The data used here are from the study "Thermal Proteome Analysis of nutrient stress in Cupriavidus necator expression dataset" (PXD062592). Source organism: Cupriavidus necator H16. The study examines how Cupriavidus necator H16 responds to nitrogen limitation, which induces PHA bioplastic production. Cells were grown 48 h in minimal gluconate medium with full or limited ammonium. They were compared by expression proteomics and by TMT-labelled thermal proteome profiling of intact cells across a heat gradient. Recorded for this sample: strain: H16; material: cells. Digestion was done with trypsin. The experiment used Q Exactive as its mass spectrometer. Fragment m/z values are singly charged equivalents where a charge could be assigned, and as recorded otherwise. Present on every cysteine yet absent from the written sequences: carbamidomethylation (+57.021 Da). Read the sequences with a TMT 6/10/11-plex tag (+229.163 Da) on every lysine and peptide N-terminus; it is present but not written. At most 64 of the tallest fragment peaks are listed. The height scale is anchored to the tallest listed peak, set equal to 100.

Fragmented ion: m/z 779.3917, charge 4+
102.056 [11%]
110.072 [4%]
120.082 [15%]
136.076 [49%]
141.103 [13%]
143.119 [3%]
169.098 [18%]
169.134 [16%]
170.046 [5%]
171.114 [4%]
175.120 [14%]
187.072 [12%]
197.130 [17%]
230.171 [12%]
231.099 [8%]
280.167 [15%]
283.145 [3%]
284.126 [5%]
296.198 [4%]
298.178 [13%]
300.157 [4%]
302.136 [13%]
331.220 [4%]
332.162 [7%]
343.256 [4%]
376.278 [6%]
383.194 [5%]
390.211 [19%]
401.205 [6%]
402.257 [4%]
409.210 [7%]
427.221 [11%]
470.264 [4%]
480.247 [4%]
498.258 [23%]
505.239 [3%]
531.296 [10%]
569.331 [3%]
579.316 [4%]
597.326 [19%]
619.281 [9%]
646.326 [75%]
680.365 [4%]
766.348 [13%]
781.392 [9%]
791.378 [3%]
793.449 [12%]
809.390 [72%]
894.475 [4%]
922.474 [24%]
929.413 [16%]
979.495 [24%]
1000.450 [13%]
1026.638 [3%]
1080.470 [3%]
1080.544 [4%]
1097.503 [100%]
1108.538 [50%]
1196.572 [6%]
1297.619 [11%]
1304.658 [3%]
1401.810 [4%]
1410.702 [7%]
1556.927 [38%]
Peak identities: y1 +R (175.12) | y3 +SQ (390.21) | y4 +D (505.24) | y5 +N (619.28) | y6 +F (766.35) | y7 +Y (929.41) | y8 +A (1000.45) | y9 +P (1097.50) | y10 +V (1196.57) | y11 +T (1297.62) | y12 +I (1410.70) | b1 +T (331.22) | b2 +A (402.26) | b3 +E (531.30) | b4 +D (646.33) | b5 +Y (809.39) | b6 +L (922.47) | b7 +G (979.50) | b8 +E (1108.54) | b10 +PV (1304.66) | y9-NH3 (1080.47) | b5-H2O (791.38) | a5 (781.39) | a6 (894.48) | a8 (1080.54) | int. PA-CO (141.10) | int. LG-CO (143.12) | int. PA (169.10) | int. PV-CO (169.13) | int. LG (171.11) | int. GE (187.07) | int. PV (197.13) | int. TE (231.10) | int. PVT-H2O (280.17) | int. GEP (284.13) | int. PVT (298.18) | int. LGE (300.16) | int. TEA (302.14) | int. PAY (332.16) | int. GEPV (383.19) | int. VTEA (401.21) | int. EPVT (427.22) | int. PVTEA (498.26) | int. PVTEAV (597.33) | imm E (102.06) | imm F (120.08) | imm Y (136.08) | tag ion (230.17)
Call: TAEDYLGEPVTEAVITVPAYFNDSQR, probability 99%
Mods: only the fixed ones | Molecular formula: C136[13C]4H213N32[15N]O47 | Error: -0.6 ppm | Cleavages seen: 20 of 25 | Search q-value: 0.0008 | Protein match: Chaperone protein DnaK (dnaK, Q0K757) | Residues: 126-151 | Species: Cupriavidus necator | Measured neutral mass: 3113.538 Da | Order not fixed by the main ion series: P9-V10, T11-V14, S24-Q25